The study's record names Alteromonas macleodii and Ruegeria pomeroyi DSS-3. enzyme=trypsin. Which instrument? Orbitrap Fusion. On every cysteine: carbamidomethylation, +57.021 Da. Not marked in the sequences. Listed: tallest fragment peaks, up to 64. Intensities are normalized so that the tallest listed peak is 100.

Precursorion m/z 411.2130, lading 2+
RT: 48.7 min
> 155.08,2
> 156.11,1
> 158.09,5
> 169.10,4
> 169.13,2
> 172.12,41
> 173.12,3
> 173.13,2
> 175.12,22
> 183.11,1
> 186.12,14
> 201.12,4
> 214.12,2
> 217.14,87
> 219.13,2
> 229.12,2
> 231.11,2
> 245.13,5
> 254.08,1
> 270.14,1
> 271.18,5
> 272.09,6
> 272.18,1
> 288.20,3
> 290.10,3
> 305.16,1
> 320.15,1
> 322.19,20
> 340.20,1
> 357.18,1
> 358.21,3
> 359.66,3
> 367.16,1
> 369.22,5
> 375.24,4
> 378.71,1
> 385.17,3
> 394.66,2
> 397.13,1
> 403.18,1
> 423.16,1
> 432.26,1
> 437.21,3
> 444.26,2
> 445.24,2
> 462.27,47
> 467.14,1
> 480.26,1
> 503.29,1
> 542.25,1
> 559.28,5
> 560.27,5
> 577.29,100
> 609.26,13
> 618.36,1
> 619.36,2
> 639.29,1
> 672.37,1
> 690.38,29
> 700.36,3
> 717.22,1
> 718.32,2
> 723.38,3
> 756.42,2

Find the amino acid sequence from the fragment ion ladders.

The precursor at m/z 411.2130, charge 2+, has a neutral mass of 820.411 Da.

The y-ion series, read from the C-terminus, with a start of 19.018 (water plus a proton):
y1 175.12: +156.10 = R
y2 288.20: +113.08 = L/I
y3 375.24: +87.04 = S
y4 462.27: +87.03 = S
y5 577.29: +115.02 = D
y6 690.38: +113.09 = L/I
Between the last y ion and the whole peptide (MH+): 131.04 = M

Peptide: MIDSSIR | calculated mass: 820.411 Da. Caveat: nothing in these steps tells L from I.

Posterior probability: 99%
Ions assigned:
577.29	y5
217.14	a2
462.27	y4
690.38	y6
175.12	y1
272.09	int. DSS-H2O
271.18	y2-NH3
559.28	y5-H2O
245.13	b2
158.09	y1-NH3
560.27	y5-NH3
375.24	y3
201.12	int. SI
288.20	y2
290.10	int. DSS
358.21	y3-NH3
445.24	y4-NH3
229.12	int. ID
444.26	y4-H2O
173.13	int. SI-CO
672.37	y6-H2O
183.11	int. SI-H2O
403.18	int. IDSS